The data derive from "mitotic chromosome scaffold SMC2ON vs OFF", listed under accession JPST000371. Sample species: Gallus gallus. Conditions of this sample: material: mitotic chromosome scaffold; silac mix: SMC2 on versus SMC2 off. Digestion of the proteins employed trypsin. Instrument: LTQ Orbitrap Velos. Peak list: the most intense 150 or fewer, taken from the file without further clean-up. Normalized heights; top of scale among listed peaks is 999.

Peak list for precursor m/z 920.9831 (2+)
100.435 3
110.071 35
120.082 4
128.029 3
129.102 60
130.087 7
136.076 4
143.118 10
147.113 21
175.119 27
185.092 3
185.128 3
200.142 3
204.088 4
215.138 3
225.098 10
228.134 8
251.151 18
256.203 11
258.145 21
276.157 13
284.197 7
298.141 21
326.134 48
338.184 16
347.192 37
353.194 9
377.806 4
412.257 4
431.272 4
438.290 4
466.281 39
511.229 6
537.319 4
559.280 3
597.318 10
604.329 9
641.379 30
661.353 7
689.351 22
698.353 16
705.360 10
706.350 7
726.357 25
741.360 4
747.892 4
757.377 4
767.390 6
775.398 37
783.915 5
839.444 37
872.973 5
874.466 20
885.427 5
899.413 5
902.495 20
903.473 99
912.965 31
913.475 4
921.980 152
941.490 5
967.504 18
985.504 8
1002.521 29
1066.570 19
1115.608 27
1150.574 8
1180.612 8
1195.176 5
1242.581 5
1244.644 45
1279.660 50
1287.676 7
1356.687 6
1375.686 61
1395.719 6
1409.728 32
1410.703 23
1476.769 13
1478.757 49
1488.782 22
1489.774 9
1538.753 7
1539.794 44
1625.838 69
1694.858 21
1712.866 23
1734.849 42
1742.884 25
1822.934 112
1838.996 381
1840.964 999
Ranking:
1. KSHLMEIQVNGGTVAEK: secure, 99%
Mods: none
Chemical formula: C78H133N23O26S
Share of listed intensity explained: 57%
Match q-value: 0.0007
Measured neutral mass: 1839.952 Da
Stretches of unproven order: G12-T13
What each peak is: y1 at 147.113, y2 at 276.157, y3 at 347.192, y6 at 604.329, y7 at 661.353, y8 at 775.398, y9 at 874.466, y10 at 1002.521, y11 at 1115.608, y12 at 1244.644, y13 at 1375.686, y14 at 1488.782, y15 at 1625.838, y16 at 1712.866, b3 at 353.194, b4 at 466.281, b5 at 597.318, b6 at 726.357, b7 at 839.444, b8 at 967.504, b9 at 1066.570, b10 at 1180.612, b13 at 1395.719, b13++ at 698.353, b14++ at 747.892, b16 at 1694.858, y1-H2O at 129.102, y1-NH3 at 130.087, y2-H2O at 258.145, y8-H2O at 757.377, y10-NH3 at 985.504, b13-H2O++ at 689.351, b14-H2O at 1476.769, p at 1840.964, int. SHL at 338.184, Imm-H at 110.071, y14 13C at 1489.774